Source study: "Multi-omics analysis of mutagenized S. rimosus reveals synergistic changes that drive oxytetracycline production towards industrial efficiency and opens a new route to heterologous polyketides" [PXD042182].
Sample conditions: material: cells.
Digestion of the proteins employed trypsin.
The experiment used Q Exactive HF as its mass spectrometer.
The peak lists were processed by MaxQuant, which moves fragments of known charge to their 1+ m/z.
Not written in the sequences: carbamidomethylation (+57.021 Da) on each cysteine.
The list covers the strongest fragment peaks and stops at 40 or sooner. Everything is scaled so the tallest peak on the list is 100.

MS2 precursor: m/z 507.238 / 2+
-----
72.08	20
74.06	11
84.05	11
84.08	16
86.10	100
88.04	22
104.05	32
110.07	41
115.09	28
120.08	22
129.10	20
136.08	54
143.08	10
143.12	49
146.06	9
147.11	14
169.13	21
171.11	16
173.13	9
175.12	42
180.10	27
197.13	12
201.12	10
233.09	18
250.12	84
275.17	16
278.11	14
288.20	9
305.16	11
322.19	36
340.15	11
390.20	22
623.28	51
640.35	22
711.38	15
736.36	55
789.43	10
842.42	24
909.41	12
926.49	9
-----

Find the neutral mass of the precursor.
Multiplying (m/z − 1.00728) by 2 gives a neutral mass of 1012.461 Da.

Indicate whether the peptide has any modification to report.
Negative.

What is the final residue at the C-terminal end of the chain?
R (arginine).

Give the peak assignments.
175.12: y1 +R | 322.19: y2 +F | 623.28: y5 +DGE | 736.36: y6 +I | 278.11: b2 +NY | 305.16: y2-NH3 | 250.12: a2 | 84.05: immonium E-H2O | 86.10: immonium L/I | 88.04: immonium D | 120.08: immonium F | 136.08: immonium Y

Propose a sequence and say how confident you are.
{"NYIDGEFR": "95%"}

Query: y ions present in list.
y1, y2, y5 and y6.

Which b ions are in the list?
b2.

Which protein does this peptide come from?
Gamma-aminobutyraldehyde dehydrogenase (prr2, A0ABY3Z2F9), residues 10 to 17.

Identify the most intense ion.
The ion observed at m/z 86.10 is immonium L/I. It represents the immonium ion of leucine or isoleucine.